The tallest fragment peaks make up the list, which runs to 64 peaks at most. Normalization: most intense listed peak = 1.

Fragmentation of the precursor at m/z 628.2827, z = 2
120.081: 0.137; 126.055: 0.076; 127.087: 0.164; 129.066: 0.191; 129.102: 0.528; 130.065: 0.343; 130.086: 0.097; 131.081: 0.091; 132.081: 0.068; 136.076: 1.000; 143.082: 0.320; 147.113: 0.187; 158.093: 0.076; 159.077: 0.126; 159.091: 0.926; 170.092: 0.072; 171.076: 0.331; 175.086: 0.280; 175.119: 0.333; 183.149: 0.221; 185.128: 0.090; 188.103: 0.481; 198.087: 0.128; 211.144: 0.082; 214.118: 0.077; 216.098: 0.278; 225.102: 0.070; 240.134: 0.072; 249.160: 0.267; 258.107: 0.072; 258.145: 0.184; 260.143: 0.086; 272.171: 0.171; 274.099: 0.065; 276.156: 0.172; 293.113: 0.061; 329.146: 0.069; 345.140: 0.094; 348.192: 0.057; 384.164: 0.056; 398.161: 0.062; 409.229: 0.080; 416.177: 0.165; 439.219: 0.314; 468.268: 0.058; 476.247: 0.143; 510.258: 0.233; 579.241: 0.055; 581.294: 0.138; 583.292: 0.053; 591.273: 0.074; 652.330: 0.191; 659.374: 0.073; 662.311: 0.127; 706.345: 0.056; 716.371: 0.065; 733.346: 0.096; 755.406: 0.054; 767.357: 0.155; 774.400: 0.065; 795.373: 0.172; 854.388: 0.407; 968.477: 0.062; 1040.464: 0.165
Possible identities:
- NTWSDAAAYEK 0.99
Modifications: none
Molecular formula: C55H78N14O20
Monoisotopic mass: 1254.5517 Da
Precursor error: -0.7 ppm
Intensity explained: 56%
Source protein: phosphoenolpyruvate carboxykinase (ATP) (PTSG_03233, F2U4L5)
Position in protein: 520-530
Organism: Salpingoeca rosetta
Observed mass: 1254.551 Da
Order not fixed by the main ion series: N1-T2
Peak labels:
* 136.08 = imm Y
* 159.09 = imm W
* 129.10 = y1-H2O+
* 188.10 = a2+
* 854.39 = y8+
* 143.08 = internal AA
* 439.22 = y3+
* 216.10 = b2+
* 510.26 = y4+
* 652.33 = y6+
* 147.11 = y1+
* 258.15 = y2-H2O+
* 276.16 = y2+
* 1040.46 = y9+
* 767.36 = y7+
* 581.29 = y5+
* 198.09 = b2-H2O+
* 130.09 = y1-NH3+
* 345.14 = internal SDAA
* 214.12 = internal AAA
* 258.11 = internal DAA
* 329.15 = internal DAAA
* 293.11 = internal YE
* 384.16 = b3-H2O+

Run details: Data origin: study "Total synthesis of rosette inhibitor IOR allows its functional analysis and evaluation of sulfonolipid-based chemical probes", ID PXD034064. The study examines the function and protein binding partners of the bacterial sulfonolipid IOR-1A, an inhibitor of rosette formation in the choanoflagellate Salpingoeca rosetta. Synthetic photoaffinity IOR probes were applied to live cells or lysates of S. rosetta and of the bacteria Algoriphagus machipongonensis and Echinicola pacifica. After UV crosslinking, probe-bound proteins were enriched and identified by chemical proteomics. Proteolysis was carried out with trypsin.